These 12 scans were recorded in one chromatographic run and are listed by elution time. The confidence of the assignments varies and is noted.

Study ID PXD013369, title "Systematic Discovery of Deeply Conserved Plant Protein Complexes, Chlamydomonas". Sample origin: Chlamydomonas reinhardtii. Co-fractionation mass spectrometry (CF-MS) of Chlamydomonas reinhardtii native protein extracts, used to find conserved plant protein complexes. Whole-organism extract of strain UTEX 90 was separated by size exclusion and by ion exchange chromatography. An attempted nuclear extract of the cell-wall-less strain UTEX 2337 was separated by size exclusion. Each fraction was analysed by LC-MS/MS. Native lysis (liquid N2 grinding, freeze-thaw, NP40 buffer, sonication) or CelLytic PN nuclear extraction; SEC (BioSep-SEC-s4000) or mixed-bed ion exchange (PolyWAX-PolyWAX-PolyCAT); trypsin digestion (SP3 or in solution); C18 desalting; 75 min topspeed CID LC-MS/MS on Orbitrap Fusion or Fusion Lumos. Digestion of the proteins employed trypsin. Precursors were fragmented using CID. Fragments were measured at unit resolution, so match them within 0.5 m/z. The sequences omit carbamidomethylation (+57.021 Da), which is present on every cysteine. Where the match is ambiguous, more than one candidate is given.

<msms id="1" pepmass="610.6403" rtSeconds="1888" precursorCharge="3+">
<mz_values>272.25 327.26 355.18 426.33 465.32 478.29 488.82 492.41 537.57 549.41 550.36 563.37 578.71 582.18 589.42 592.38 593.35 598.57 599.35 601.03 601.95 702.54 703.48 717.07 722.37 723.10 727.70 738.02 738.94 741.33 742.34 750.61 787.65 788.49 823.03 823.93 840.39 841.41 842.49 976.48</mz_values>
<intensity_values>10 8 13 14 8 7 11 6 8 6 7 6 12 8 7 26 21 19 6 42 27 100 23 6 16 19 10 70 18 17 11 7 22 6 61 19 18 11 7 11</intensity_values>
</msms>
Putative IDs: {"LAAVAPGGGADGSVAYMHGK isolated at M+1": "high, 90%"}
Mods: none
Theoretical neutral mass: 1827.8938 Da
Order taken from the database: L1-A2, P6-K20
Matched peaks: a4 (327.26), b4 (355.18), b5 (426.33), y16(3+) (492.41), y15(2+) (702.54), y16(2+) (738.02), y17(2+) (787.65), y18(2+) (823.03)

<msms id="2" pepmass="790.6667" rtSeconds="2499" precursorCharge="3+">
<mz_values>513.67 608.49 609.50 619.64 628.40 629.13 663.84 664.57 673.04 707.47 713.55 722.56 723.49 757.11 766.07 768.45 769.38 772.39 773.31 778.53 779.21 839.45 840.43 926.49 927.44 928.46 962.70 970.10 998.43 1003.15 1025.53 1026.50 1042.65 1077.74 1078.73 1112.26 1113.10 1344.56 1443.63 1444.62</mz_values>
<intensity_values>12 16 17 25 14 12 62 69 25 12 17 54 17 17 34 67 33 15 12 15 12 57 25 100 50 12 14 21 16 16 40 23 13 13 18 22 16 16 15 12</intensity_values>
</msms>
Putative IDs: {"DVACYCTQSSTAVSACNEFAK isolated at M+1": "very high, 99%"}
Mods: only the fixed ones
Theoretical neutral mass: 2367.9770 Da
Order taken from the database: D1-A3, Y5-Q8, S9-A12, N17-E18, F19-A20
Matched peaks: y5 (608.49), b11-18(2+) (628.40), b12-18(2+) (663.84), b12(2+) (673.04), b13-18(2+) (713.55), b13(2+) (722.56), b14-18(2+) (757.11), b14(2+) (766.07), y6 (768.45), y7 (839.45), y7+i (840.43), y8 (926.49), y8+i (927.44), y17(2+) (962.70), b8 (998.43), b18(2+) (1003.15), y9 (1025.53), y9+i (1026.50), y18(2+) (1042.65), b20(2+) (1112.26), b12 (1344.56), b13 (1443.63), b13+i (1444.62)

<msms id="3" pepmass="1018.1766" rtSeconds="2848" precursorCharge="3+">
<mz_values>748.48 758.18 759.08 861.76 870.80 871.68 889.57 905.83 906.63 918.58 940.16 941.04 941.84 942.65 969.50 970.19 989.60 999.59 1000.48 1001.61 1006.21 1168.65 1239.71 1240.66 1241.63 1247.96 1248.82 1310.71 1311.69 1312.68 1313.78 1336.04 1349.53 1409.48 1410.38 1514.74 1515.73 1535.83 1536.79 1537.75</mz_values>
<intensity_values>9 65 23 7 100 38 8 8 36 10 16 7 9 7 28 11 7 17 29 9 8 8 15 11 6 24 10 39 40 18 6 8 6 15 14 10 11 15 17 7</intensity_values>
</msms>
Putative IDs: {"AIGPSVTEAAAAEAAPQPPSDEAAVTAAGATTR isolated at M+3": "high, 90%"}
Mods: none
Theoretical neutral mass: 3048.5000 Da
Order taken from the database: A1-A12, P16-Q17, P18-E22, A24-V25, T26-R33
Matched peaks: y8 (748.48), y16(2+) (758.18), y18(2+) (870.80), y19(2+) (905.83), y10 (918.58), y20(2+) (941.84), y11 (989.60), y21(2+) (1006.21), b13 (1168.65), b14 (1239.71), b14+i (1240.66), b15 (1310.71), b15+i (1311.69), y16 (1514.74), y16+i (1515.73), b17 (1535.83), b17+i (1536.79)

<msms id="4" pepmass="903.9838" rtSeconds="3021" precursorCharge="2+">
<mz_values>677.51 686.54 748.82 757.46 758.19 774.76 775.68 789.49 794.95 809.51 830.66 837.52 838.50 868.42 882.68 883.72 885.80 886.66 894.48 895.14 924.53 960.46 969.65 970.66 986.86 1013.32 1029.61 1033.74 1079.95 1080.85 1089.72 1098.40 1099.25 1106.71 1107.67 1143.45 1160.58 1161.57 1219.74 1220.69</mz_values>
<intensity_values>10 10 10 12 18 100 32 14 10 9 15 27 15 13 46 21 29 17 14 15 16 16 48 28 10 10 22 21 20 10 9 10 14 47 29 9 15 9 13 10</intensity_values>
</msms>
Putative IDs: {"YEFFLHSPVLQGQLK isolated at M+1": "very high, 99%"}
Mods: none
Theoretical neutral mass: 1804.9512 Da
Order taken from the database: Y1-F4, P8-V9, L10-K15
Matched peaks: y6 (686.54), a6 (809.51), b6 (837.52), b6+i (838.50), y8 (882.68), y8+i (883.72), parent-18(2+) (894.48), b7 (924.53), y9 (969.65), y9+i (970.66), y10-17 (1089.72), y10 (1106.71), y10+i (1107.67), y11 (1219.74), y11+i (1220.69)

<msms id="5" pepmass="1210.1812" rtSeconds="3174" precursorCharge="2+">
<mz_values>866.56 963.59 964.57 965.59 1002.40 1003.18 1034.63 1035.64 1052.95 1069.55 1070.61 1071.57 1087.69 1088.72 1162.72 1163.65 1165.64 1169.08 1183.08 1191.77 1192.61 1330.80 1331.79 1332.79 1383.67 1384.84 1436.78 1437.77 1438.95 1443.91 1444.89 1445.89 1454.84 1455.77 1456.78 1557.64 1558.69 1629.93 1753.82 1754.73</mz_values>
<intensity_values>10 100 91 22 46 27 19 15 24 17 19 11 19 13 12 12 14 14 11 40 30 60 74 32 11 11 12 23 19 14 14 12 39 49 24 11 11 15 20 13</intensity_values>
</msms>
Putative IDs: {"LTVTPNYGQLPAGAAPPPLVLDGR isolated at M+2": "low, 55%", "LTVTPNYGQ[Deamidated]LPAGAAPPPLVLDGR isolated at M+1": "very low, 25%", "LTVTPN[Deamidated]YGQLPAGAAPPPLVLDGR isolated at M+1": "very low, 10%"}
Matched peaks (best match): y8 (866.56), y9 (963.59), y20(2+) (1002.40), y10 (1034.63), y10+i (1035.64), b10-18 (1069.55), b10-17 (1070.61), b10-17+i (1071.57), b10 or y11-18 (1087.69), y12 (1162.72), y14 (1330.80), b14 (1383.67), b14+i (1384.84), b15-18 (1436.78), b15-17 (1437.77), b15-17+i (1438.95), y15 (1443.91), y15+i (1444.89), b15 (1454.84)

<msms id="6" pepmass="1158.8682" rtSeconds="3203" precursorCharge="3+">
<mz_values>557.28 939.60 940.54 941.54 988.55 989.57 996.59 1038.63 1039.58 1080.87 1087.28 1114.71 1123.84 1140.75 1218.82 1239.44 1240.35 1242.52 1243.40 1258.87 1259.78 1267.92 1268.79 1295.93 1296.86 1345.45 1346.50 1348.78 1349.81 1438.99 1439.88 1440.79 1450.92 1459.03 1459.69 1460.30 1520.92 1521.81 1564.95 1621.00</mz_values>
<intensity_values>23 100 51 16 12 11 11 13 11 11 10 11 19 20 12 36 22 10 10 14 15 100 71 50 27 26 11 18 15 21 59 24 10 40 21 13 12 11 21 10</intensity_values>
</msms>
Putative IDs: {"DVMSYGMVLCASDDAHGTVDPVNVPEGVPVGER isolated at M+2": "low, 45%", "DVMSYGMVLCASDDAHGTVDPVN[Deamidated]VPEGVPVGER isolated at M+1": "low, 40%"}
Matched peaks (best match): y5 (557.28), y9 (939.60), y9+i (940.54), b9 (996.59), y10 (1038.63), y31(3+) (1087.28), y22-18(2+) (1114.71), y22(2+) (1123.84), y24(2+) (1239.44), b24-18(2+) (1258.87), b24(2+) (1267.92), y25(2+) (1295.93), y26(2+) (1345.45), y13 (1348.78), y13+i (1349.81), b28(2+) (1459.03), y29(2+) (1520.92), y31-18(2+) (1621.00)

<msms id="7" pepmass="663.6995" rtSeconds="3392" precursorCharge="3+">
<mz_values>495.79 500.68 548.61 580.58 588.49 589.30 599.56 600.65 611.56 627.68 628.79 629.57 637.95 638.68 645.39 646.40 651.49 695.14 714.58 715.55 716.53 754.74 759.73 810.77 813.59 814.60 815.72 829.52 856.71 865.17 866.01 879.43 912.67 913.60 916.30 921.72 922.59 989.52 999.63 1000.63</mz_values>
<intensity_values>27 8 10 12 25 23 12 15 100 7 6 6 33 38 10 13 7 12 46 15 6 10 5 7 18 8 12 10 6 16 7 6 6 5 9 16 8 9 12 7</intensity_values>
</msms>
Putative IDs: {"SLRPDFLCWVNGALVLK isolated at M+1": "very high, 98%"}
Mods: only the fixed ones
Theoretical neutral mass: 1987.0713 Da
Order taken from the database: S1-L7, G12-L14
Matched peaks: y9(2+) (500.68), y10(2+) (580.58), b9(2+) (588.49), b10(2+) (637.95), b11(2+) (695.14), y7 (714.58), y7+i (715.55), y8 (813.59), y8+i (814.60), b14(2+) (815.72), b7 (829.52), b15(2+) (865.17), b16-18(2+) (912.67), b16(2+) (921.72), b8 (989.52), y9 (999.63), y9+i (1000.63)

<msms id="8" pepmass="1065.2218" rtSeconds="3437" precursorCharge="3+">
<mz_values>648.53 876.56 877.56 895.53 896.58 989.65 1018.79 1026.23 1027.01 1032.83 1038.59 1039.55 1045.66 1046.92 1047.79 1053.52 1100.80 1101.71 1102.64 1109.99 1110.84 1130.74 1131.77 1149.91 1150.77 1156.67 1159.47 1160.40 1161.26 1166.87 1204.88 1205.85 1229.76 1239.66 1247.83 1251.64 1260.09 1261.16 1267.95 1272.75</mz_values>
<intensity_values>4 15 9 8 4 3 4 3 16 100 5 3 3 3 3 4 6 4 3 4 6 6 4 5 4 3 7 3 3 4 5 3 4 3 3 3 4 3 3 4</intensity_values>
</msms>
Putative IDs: {"AVGESVDKPLEYYHNNFVGTVILLEVMR isolated at M+1": "low, 60%", "LHDHPRFRPTWIDYSALDAKATWQLR": "very low, 15%"}
Matched peaks (best match): y10 (1130.74), y10+i (1131.77), y11 (1229.76)

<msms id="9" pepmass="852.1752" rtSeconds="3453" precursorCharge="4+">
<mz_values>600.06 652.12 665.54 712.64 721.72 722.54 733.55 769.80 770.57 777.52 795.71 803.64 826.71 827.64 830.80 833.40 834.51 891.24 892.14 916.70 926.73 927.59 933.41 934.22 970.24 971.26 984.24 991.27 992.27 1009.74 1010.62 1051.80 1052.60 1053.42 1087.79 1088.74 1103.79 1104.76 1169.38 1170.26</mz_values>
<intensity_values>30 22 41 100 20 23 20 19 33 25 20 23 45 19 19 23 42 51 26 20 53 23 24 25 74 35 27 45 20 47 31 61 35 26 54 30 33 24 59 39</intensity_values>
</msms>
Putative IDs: {"KAGIVDPTYDELYSAELDPKPFEDFFQLR isolated at M+2": "high, 90%"}
Mods: none
Theoretical neutral mass: 3402.6660 Da
Order taken from the database: K1-L12, E16-L17, P19-K20, P21-R29
Matched peaks: b12(2+) (652.12), b13(2+) (733.55), y12(2+) (769.80), b15-18(2+) (803.64), y14(2+) (891.24), y15(2+) (926.73), b17(2+) (933.41), y16(2+) (970.24), b18(2+) (991.27), y17(2+) (1051.80), b20(2+) (1103.79)

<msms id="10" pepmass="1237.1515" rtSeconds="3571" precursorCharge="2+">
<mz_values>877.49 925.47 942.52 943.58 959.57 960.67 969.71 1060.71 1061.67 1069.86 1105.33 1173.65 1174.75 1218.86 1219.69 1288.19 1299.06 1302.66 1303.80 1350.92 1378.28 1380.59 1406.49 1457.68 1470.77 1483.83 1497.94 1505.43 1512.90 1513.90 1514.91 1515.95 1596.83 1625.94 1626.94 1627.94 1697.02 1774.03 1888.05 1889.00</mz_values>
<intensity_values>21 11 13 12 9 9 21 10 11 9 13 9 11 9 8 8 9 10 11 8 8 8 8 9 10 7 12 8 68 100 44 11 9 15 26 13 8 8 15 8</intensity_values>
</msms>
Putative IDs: {"NQNEVNFLPLELSADEVTLAVR isolated at M+2": "moderate, 80%", "NQNEVN[Deamidated]FLPLELSADEVTLAVR isolated at M+1": "very low, 5%"}
Matched peaks (best match): b8-17 (942.52), b8 (959.57), y10 (1060.71), y11 (1173.65), y12 (1302.66), a13 (1470.77), y14 (1512.90), y15 (1625.94)

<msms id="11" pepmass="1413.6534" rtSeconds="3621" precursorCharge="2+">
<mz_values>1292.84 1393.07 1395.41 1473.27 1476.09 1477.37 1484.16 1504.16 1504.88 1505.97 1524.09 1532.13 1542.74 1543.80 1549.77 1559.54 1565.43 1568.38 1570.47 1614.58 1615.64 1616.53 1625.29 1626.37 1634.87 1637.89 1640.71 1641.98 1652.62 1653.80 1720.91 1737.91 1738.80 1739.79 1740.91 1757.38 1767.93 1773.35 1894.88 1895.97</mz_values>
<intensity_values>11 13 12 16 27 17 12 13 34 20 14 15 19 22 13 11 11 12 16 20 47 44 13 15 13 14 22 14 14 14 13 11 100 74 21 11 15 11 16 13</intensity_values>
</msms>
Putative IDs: {"IDSIMEELGVPVQVFACTMDDHYR isolated at M+1": "low, 60%"}
Matched peaks: y12 (1542.74), y12+i (1543.80), y14 (1738.80), y14+i (1739.79), y16 (1894.88), y16+i (1895.97)

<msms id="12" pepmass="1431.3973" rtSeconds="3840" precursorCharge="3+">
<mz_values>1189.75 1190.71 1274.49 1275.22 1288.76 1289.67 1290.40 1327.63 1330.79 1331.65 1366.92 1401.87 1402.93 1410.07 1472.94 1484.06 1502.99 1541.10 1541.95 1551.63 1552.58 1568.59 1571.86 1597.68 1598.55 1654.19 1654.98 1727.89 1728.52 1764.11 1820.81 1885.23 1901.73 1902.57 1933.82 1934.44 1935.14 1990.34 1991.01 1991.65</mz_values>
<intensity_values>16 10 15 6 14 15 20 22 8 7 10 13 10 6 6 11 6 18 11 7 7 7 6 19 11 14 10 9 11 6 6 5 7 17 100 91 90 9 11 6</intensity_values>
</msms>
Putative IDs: {"VIVLPEDAFLLDYAAIAFHGDFGEDVAIVSQEDAAVWVGK isolated at M+2": "moderate, 65%", "VIVLPEDAFLLDYAAIAFHGDFGEDVAIVSQ[Deamidated]EDAAVWVGK isolated at M+1": "very low, 25%"}
Matched peaks (best match): y11 (1189.75), y11+i (1190.71), y24(2+) (1274.49), y12 (1288.76), y36(3+) (1289.67), y25(2+) (1330.79), y13 or y27(2+) (1401.87), b26(2+) (1410.07), y14 (1472.94), y29(2+) (1541.10), b29(2+) (1551.63), y15 (1571.86), y30(2+) (1597.68), y31(2+) (1654.19), y34(2+) (1820.81), y35(2+) (1885.23), b36(2+) (1901.73), y36(2+) (1933.82), y37(2+) (1990.34)